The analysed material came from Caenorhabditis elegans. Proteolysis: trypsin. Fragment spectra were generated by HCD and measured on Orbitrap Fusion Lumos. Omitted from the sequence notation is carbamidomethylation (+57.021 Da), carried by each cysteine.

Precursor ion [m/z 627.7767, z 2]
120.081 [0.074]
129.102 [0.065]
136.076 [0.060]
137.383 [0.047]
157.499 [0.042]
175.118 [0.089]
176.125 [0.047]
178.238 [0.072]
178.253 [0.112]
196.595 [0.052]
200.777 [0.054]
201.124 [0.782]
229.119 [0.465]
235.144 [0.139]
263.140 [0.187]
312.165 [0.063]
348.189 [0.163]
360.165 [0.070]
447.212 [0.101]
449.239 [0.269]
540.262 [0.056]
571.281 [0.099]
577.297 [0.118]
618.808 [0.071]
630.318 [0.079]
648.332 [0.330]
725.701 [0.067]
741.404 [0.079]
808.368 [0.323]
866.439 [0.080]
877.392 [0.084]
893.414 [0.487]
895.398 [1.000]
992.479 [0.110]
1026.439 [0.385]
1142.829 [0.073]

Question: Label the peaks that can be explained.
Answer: {"348.19": "y4", "449.24": "y5 +T", "577.30": "y6 +Q", "648.33": "y7 +A", "808.37": "y8 +C", "895.40": "y9 +S", "1026.44": "y10 +M", "229.12": "b2 +DL", "360.17": "b3 +M", "129.10": "y1-H2O", "630.32": "y7-H2O", "877.39": "y9-H2O", "201.12": "a2"}

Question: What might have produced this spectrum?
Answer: DLMSCAQTGSGK
Match probability: 99%

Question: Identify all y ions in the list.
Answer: y4, y5, y6, y7, y8, y9 and y10.

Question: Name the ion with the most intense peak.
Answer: For m/z 895.398, the assignment is y9: the last 9 residues (SCAQTGSGK), charge 1+.

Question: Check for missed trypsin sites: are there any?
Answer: Zero.

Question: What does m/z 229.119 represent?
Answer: The peak at m/z 229.119 is assigned to b2, which represents the first 2 residues (DL), charge 1+.